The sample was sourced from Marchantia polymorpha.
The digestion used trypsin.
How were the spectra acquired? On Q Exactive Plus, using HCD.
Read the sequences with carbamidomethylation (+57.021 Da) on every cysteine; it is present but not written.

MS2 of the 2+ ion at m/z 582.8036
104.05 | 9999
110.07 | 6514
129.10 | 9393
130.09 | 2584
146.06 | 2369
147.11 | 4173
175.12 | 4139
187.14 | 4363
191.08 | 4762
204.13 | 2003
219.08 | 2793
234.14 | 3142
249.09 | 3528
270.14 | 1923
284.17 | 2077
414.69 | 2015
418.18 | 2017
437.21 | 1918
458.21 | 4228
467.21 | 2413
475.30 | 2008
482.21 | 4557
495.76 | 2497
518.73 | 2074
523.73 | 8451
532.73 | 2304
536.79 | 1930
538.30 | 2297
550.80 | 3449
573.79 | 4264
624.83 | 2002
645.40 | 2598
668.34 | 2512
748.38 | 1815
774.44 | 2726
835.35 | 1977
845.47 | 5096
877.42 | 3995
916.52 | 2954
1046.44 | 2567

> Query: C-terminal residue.
R = arginine.

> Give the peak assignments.
175.12 (y1), 475.30 (y4), 645.40 (y6), 774.44 (y7), 845.47 (y8), 916.52 (y9), 249.09 (b2), 550.80 (precursor-CH4SO^2), 573.79 (precursor-H2O^2), 104.05 (imm M)

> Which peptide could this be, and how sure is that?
{"M[+15.9949]TAAEAVATKR": "near certain"}

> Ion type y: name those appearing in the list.
y1, y4, y6, y7, y8 and y9.

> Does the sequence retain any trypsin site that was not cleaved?
Yes, 1: after K10.

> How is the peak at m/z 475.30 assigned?
The peak at m/z 475.30 is y4: the last 4 residues (ATKR), charge 1+.

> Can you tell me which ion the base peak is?
The signal at m/z 104.05 corresponds to imm M, namely the immonium ion of methionine.